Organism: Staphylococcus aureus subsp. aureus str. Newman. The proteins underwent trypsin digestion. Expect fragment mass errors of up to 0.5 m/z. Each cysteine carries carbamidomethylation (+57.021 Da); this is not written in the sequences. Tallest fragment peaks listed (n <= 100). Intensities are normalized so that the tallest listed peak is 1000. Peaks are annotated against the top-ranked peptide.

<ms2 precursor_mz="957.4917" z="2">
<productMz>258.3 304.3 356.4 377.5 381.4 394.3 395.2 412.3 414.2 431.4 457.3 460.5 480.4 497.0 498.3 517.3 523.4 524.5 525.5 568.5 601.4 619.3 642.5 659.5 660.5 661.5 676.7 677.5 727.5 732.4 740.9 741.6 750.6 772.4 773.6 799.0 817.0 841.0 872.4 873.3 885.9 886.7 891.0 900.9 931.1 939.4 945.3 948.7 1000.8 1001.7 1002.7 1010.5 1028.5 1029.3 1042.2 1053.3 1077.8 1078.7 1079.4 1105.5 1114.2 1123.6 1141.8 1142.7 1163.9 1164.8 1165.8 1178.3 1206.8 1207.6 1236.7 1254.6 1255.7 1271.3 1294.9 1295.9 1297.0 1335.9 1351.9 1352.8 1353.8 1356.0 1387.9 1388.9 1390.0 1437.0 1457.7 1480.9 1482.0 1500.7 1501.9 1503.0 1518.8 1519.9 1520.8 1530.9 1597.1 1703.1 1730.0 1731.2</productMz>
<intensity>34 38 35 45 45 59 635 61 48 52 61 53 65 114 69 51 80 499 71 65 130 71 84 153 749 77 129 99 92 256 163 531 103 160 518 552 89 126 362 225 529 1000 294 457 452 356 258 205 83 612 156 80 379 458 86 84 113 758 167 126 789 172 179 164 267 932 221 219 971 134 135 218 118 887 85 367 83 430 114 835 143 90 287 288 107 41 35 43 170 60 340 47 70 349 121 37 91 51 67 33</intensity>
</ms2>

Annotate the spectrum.
m/z 395.2: y3
m/z 524.5: y4
m/z 660.5: y5
m/z 773.6: y6
m/z 886.7: y7
m/z 1001.7: y8
m/z 1164.8: y9
m/z 1295.9: y10
m/z 1352.8: y11
m/z 741.6: y12++
m/z 799.0: y13++
m/z 872.4: y14++
m/z 900.9: y15++
m/z 619.3: b6
m/z 1028.5: b9
m/z 1254.6: b11
m/z 1519.9: b13
m/z 1730.0: b15
m/z 377.5: y3-H2O
m/z 642.5: y5-H2O
m/z 601.4: b6-H2O
m/z 1010.5: b9-H2O
m/z 1123.6: b10-H2O
m/z 1236.7: b11-H2O
m/z 732.4: b7-H2O or y12-H2O++
m/z 948.7: p-H2O++
m/z 525.5: y4 M+1
m/z 661.5: y5 M+1
m/z 1002.7: y8 M+1
m/z 1165.8: y9 M+1
m/z 1255.7: b11 M+1
m/z 1297.0: y10 M+1
m/z 1353.8: y11 M+1
m/z 1520.8: b13 M+1

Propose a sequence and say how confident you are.
LGFDEGMYDLIK(+8)EPLR(+10)
Chance of being right: 99%
Alternative assignments: none in contention

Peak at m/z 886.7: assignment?
At m/z 886.7 the ion is y7, which denotes the last 7 residues (LIKEPLR), charge 1+.

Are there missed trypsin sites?
None present.

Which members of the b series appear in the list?
b6, b9, b11, b13 and b15.